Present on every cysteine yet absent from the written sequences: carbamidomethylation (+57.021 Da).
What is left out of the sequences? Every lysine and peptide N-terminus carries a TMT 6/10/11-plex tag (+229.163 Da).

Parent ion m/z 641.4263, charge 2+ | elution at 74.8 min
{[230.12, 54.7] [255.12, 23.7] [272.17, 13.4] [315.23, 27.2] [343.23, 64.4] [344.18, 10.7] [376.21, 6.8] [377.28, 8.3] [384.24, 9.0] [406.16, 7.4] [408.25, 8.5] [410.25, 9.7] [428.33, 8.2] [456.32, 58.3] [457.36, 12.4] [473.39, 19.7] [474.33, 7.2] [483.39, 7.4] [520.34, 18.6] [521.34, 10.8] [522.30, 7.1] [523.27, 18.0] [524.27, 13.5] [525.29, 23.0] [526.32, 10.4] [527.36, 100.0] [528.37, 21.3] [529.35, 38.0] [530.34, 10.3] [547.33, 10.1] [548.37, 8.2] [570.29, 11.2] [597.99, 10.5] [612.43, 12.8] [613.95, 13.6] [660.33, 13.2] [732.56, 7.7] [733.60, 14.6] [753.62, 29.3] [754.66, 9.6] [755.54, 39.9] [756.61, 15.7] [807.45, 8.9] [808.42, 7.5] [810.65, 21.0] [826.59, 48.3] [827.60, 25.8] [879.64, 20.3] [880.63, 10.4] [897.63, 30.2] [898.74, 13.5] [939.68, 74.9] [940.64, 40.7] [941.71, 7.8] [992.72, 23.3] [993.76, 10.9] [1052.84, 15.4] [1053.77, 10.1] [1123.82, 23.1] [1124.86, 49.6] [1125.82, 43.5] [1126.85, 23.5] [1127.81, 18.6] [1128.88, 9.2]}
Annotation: y2 272.17, y5 529.35, y7 755.54, y8 826.59, y9 939.68, b1 343.23, b2 456.32, b3 527.36, b5 753.62, b6 810.65, b7 897.63, b7-H2O 879.64, b8-H2O 992.72, a1 315.23, a2 428.33, a4 612.43, b2 M+1 457.36, b3 M+1 528.37, y5 M+1 530.34, b5 M+1 754.66, y7 M+1 756.61, y8 M+1 827.60, b7-H2O M+1 880.63, b7 M+1 898.74, y9 M+1 940.64, b8-H2O M+1 993.76
Hits:
1) LLALLGSIPR (prob. 0.99)
Modifications: only the fixed ones
Chemical formula: C57[13C]4H109N14[15N]O14
Share of listed intensity explained: 57%
Backbone bonds with an ion: 7 of 9
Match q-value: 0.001
Protein match: Beta-hexosaminidase bacterial type N-terminal domain-containing protein (PCAL00307_LOCUS12126, A0A7S4E820)
Taxon: Pelagomonas calceolata
Measured neutral mass: 1280.838 Da
Residues whose order the peaks leave open: P9-R10

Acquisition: Organism: Pelagomonas calceolata. Cell pellets lysed, proteins reduced, alkylated, trypsin digested, C18 desalted, TMT10plex labelled with pooled reference channels, five sets fractionated by high-pH C18 and analysed on an LTQ Orbitrap Velos. Experimental condition: strain: CCMP1756; material: cells; medium: Aquil synthetic seawater; mixed conditions: iron replete, deplete and resupply at high and low light, day and night, plus pooled reference; fraction: 10. Proteolysis: trypsin. These are CID spectra acquired on LTQ Orbitrap Velos. Fragments were measured at unit resolution, so match them within 0.5 m/z.